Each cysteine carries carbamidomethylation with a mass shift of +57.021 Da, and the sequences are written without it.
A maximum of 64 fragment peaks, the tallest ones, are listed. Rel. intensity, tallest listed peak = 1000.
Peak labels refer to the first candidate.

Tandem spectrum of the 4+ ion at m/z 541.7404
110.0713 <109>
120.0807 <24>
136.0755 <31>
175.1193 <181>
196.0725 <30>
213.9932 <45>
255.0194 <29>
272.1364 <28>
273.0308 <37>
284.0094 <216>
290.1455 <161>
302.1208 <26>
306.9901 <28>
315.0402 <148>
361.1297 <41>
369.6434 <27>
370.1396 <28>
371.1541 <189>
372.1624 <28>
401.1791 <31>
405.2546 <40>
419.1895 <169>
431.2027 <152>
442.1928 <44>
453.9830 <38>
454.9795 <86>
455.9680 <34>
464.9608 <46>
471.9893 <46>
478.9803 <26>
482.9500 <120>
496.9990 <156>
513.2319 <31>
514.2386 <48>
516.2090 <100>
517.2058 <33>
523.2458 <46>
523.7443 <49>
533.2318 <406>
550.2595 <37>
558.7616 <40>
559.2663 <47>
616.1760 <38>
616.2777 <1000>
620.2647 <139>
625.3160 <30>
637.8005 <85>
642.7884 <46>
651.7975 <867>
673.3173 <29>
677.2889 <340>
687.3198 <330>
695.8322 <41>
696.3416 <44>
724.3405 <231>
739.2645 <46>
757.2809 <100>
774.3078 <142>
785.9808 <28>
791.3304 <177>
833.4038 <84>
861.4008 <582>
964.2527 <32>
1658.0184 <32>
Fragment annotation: 175.12 is y1 | 290.15 is y2 | 419.19 is y3 | 533.23 is y4 | 620.26 is y5 | 677.29 is y6 | 791.33 is y7 | 272.14 is b2 | 724.34 is b6 | 861.40 is b7 | 431.20 is b7 2+ | 523.25 is b9 2+ | 558.76 is b10 2+ | 616.28 is b11 2+ | 651.80 is b12 2+ | 687.32 is b13 2+ | 401.18 is y3-H2O | 516.21 is y4-NH3 | 302.12 is y5-NH3 2+ | 774.31 is y7-NH3 | 514.24 is b9-H2O 2+ | 642.79 is b12-H2O 2+ | 833.40 is a7 | 371.15 is internal PSAD | 442.19 is internal PSADA | 513.23 is internal PSADAA | 110.07 is immonium H | 120.08 is immonium F | 136.08 is immonium Y | 523.74 is b9 2+ isotope | 559.27 is b10 2+ isotope
Potential peptides:
1. RDFYAAHPSADAANGSNEDR | very strong
Mass error: -1.9 ppm
Intensity explained: 76%
Protein: Polycomb complex protein BMI-1 (BMI1, P35226)
Residues: 95-114
Organism: Homo sapiens

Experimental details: Biological source: Homo sapiens. Protease: trypsin. Precursors were fragmented using HCD.